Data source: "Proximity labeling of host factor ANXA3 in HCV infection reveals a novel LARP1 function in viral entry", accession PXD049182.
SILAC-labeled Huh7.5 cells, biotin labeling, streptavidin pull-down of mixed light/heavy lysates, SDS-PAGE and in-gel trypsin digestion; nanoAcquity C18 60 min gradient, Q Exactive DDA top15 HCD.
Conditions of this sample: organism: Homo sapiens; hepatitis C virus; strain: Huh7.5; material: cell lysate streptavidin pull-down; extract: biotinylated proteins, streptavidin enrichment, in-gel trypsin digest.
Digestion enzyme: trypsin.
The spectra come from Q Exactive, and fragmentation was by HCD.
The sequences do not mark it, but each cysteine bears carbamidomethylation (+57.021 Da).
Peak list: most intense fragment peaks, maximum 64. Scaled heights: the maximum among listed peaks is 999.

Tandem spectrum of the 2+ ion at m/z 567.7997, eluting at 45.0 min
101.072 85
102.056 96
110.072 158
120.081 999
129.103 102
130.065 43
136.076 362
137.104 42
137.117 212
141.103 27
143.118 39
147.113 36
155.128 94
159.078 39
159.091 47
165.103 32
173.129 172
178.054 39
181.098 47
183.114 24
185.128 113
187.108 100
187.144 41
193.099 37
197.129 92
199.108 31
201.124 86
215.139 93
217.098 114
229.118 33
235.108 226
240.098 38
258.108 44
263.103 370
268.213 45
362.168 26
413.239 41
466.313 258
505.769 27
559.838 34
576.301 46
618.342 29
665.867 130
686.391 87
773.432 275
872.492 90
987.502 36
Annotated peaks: 120.08: imm F | 136.08: imm Y | 137.12: y1-H2O | 155.13: y1 | 181.10: int. PT-H2O | 187.11: int. VS | 187.14: int. TI-CO | 197.13: int. TI-H2O | 199.11: int. PT | 215.14: int. TI | 235.11: a2 | 263.10: b2 | 268.21: y2 | 362.17: b3 | 466.31: y4 | 686.39: y6 | 773.43: y7 | 872.49: y8
Ranked matches:
1) FDVSGYPTIK[Label:13C(6)15N(2)]	low, 50%
2) FDVSGYPTLK[Label:13C(6)15N(2)]	low, 50%
The I/L forms fit the peaks equally well.